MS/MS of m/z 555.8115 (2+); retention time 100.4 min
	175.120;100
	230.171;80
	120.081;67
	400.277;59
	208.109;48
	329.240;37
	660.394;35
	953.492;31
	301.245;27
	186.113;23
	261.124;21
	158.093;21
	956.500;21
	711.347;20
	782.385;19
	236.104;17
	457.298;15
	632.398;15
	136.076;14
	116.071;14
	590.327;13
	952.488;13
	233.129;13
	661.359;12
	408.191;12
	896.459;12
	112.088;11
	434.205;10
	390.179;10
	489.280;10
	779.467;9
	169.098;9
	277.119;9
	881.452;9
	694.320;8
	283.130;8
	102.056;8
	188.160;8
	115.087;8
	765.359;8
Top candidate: (+229.16)-VAPYFER [firm, 98%]
Calculated mass: 1109.6072 Da; Explained intensity: 68%; Protein: ERO1-like protein beta (Ero1b, Q8R2E9); Residues: 317-323; Organism: Mus musculus
Ion assignments:
175.120 y_1
230.171 whole tag
120.081 imm F
400.277 b_2
329.240 b_1
660.394 b_4
301.245 a_1
261.124 PY internal
158.093 y_1-NH3
711.347 y_5
782.385 y_6
632.398 a_4
136.076 imm Y
233.129 PY-CO internal
408.191 PYF internal
112.088 imm R-NH3
434.205 y_3-NH3
169.098 AP internal
277.119 FE internal
694.320 y_5-NH3
102.056 imm E
765.359 y_6-NH3

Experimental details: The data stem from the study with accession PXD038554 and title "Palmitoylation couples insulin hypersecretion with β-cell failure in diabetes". Sample origin: Mus musculus. Sample conditions: material: pancreatic islets; extract: acyl-RAC palmitoylated protein enrichment. The digest was prepared with trypsin. Which instrument? Q Exactive HF.